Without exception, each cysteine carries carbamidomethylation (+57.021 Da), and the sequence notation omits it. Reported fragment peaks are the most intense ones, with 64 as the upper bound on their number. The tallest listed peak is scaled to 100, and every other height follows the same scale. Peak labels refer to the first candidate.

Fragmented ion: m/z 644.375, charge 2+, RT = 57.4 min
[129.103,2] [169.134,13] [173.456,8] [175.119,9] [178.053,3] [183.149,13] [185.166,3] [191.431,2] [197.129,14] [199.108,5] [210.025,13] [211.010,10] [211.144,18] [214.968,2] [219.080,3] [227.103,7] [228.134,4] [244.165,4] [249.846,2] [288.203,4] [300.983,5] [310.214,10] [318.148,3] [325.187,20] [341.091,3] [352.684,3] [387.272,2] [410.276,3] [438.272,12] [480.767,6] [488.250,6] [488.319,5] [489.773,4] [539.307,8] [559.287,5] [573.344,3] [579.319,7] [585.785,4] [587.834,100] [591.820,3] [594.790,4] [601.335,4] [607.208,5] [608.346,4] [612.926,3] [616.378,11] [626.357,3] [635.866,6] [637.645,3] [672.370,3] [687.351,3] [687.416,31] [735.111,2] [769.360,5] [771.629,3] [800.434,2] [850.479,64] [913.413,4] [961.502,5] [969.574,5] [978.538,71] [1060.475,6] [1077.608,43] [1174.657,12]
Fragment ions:
175.12 y1 +R
288.20 y2 +I
387.27 y3 +V
488.32 y4 +T
616.38 y5 +Q
687.42 y6 +A
850.48 y7 +Y
978.54 y8 +Q
489.77 y8(2+)
1077.61 y9 +V
539.31 y9(2+)
1174.66 y10 +P
587.83 y10(2+)
211.14 b2 +IP
310.21 b3 +V
438.27 b4 +Q
601.34 b5 +Y
672.37 b6 +A
800.43 b7 +Q
480.77 y8-H2O(2+)
579.32 y10-NH3(2+)
183.15 a2
410.28 a4
573.34 a5
635.87 parent-NH3(2+)
169.13 int PV-CO
197.13 int PV
228.13 int VQ
325.19 int PVQ
488.25 int PVQY
559.29 int PVQYA
687.35 int PVQYAQ
Shortlist: {"IPVQYAQTVIR": 0.99}
Chemical formula: C59H98N16O16 | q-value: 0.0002 | Organism: Dehalococcoides mccartyi | Stretches of unproven order: none

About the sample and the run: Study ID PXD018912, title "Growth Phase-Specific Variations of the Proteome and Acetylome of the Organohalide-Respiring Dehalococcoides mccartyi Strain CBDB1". organism=Dehalococcoides mccartyi CBDB1. The study examines how the proteome and the lysine acetylome of the organohalide-respiring bacterium Dehalococcoides mccartyi strain CBDB1 change across growth phases when it grows on 1,2,3-trichlorobenzene. Triplicate cultures were harvested in exponential and stationary phase. A second experiment also covered the inoculum and a control culture without electron acceptor, alongside transcript quantification of reductive dehalogenase genes. Sample details: strain: CBDB1; material: cells; medium: carbonate-buffered synthetic medium with acetate, hydrogen and 1,2,3-trichlorobenzene. Protein cleavage by trypsin.